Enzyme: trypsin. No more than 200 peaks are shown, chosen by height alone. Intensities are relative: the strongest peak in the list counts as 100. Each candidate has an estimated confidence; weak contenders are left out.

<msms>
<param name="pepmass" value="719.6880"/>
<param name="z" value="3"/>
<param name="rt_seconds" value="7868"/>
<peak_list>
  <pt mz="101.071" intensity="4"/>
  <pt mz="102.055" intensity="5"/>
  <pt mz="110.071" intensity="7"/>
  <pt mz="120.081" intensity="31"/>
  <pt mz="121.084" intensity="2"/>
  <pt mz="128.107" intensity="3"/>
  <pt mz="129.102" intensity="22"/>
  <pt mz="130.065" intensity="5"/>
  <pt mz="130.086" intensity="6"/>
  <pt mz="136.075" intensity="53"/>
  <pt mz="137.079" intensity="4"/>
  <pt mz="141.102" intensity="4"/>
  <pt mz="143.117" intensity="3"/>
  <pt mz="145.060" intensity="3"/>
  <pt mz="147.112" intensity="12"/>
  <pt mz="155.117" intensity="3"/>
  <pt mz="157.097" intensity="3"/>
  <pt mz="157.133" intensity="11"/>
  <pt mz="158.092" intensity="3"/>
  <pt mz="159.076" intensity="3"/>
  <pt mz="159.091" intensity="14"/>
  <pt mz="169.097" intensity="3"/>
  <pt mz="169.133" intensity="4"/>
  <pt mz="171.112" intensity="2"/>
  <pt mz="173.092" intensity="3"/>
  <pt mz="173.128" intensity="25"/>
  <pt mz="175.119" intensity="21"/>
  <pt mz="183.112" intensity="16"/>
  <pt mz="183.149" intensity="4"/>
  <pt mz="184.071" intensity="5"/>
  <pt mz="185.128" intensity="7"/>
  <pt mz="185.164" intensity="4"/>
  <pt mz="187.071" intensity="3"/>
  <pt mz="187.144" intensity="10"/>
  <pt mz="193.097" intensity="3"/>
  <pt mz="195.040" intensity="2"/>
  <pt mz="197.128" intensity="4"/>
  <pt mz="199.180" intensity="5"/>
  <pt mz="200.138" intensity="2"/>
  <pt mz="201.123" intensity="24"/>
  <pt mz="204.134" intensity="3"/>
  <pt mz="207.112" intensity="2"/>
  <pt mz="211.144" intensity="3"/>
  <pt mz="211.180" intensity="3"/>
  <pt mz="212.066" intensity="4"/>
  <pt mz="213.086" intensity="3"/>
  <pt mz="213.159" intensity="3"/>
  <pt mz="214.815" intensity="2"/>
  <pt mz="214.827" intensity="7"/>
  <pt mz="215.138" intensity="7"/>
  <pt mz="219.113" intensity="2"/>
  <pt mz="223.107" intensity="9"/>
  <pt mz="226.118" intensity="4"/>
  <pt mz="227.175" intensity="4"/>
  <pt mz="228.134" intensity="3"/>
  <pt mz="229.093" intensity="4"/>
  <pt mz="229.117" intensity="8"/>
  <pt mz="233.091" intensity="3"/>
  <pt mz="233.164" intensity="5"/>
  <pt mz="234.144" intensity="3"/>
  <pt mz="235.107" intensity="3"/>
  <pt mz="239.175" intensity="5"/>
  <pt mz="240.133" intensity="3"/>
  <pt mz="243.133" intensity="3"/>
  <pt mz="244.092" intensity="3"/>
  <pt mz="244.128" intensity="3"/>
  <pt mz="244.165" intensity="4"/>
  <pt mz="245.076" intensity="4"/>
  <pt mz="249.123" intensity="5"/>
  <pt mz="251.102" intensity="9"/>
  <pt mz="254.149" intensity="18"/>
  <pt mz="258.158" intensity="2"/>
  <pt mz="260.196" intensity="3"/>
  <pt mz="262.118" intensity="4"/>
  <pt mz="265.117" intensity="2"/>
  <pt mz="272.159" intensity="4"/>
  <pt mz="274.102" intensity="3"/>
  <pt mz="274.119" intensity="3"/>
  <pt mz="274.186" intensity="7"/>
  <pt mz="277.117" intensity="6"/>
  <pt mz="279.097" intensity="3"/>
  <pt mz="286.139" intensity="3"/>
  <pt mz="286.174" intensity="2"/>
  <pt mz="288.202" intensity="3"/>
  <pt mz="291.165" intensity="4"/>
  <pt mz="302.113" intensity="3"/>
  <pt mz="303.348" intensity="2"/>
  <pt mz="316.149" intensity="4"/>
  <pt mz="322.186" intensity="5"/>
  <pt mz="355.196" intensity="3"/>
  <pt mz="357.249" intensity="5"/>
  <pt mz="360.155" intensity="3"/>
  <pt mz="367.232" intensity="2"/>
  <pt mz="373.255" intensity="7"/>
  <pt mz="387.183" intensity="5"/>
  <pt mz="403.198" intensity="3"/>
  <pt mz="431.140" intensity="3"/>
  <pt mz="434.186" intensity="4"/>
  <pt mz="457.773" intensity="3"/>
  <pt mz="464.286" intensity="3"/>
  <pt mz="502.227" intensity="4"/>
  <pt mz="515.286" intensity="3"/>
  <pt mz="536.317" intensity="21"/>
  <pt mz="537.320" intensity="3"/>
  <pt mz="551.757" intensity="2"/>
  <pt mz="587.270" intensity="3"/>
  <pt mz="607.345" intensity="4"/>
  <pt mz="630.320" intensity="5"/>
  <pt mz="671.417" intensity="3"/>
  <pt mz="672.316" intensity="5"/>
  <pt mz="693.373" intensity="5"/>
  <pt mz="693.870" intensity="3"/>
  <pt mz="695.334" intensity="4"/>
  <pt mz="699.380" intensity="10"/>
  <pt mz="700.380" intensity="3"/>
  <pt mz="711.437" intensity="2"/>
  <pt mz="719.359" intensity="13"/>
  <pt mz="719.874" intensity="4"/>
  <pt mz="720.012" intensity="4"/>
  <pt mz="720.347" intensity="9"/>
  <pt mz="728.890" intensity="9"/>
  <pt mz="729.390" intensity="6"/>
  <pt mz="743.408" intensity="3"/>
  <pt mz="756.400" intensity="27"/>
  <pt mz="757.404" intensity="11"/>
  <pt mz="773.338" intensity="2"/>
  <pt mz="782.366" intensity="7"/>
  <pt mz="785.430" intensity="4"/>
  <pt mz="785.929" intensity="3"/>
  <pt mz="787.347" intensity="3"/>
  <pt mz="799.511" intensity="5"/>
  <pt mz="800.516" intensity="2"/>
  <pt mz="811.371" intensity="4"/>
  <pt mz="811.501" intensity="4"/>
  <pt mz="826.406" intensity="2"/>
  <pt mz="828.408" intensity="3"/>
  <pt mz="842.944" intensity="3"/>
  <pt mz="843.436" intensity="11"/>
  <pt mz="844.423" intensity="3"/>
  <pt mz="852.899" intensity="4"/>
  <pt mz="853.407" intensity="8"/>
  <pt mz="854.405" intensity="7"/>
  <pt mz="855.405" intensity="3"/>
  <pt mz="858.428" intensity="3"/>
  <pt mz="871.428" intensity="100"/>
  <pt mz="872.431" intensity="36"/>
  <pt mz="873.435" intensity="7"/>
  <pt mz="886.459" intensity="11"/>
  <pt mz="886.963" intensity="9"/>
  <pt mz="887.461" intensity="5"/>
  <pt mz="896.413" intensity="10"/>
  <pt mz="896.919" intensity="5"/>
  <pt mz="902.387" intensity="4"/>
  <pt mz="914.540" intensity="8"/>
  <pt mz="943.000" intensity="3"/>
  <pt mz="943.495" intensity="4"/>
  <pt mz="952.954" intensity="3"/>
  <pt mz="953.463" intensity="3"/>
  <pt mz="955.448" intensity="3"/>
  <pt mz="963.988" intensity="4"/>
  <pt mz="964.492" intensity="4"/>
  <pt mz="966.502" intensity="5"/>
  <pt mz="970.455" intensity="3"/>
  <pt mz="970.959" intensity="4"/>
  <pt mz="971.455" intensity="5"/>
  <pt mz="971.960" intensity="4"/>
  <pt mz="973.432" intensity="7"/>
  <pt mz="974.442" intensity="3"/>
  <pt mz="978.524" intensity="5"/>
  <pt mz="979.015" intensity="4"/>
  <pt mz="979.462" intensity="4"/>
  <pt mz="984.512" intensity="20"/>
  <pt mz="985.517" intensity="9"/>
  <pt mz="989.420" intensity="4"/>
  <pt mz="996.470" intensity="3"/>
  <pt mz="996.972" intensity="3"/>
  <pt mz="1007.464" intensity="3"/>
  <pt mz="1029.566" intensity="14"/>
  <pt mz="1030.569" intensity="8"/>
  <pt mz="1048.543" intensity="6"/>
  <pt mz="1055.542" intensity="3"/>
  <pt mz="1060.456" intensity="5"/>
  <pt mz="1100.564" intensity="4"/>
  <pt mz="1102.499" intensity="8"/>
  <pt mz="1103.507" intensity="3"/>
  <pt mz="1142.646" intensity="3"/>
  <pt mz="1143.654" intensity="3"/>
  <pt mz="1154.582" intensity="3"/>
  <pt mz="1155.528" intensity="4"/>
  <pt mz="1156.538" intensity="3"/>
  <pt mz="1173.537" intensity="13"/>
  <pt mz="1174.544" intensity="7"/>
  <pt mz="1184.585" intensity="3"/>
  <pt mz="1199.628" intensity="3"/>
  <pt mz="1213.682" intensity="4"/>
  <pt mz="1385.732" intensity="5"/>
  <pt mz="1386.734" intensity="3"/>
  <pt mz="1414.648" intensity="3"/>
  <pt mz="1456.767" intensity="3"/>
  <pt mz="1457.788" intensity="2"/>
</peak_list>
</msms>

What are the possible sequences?
LSWDKVEDEALN(deam)GYYVVR
How sure: 99%

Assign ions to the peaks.
175.12 y1, 274.19 y2, 373.26 y3, 536.32 y4, 699.38 y5, 756.40 y6, 871.43 y7, 984.51 y8, 1055.54 y9, 1184.59 y10, 828.41 y14++, 201.12 b2, 502.23 b4, 630.32 b5, 858.43 b7, 1102.50 b9, 551.76 b9++, 1173.54 b10, 587.27 b10++, 811.37 b14++, 158.09 y1-NH3, 970.46 y16-NH3++, 183.11 b2-H2O, 955.45 b8-H2O, 1155.53 b10-H2O, 173.13 a2, 157.13 int(AL-CO), 185.13 int(AL), 229.12 int(VE), 244.13 int(DK), 245.08 int(ED), 274.12 int(SW), 286.14 int(LN(deam)G), 302.11 int(WD), 102.06 immonium E, 136.08 immonium Y, 159.09 immonium W, 137.08 immonium Y isotope, 537.32 y4 isotope, 700.38 y5 isotope, 757.40 y6 isotope, 872.43 y7 isotope, 873.44 y7 2nd isotope, 970.96 y16-NH3++ isotope, 971.46 y16-NH3++ 2nd isotope, 971.96 y16-NH3++ 3rd isotope, 985.52 y8 isotope, 1103.51 b9 isotope, 1156.54 b10-H2O isotope, 1174.54 b10 isotope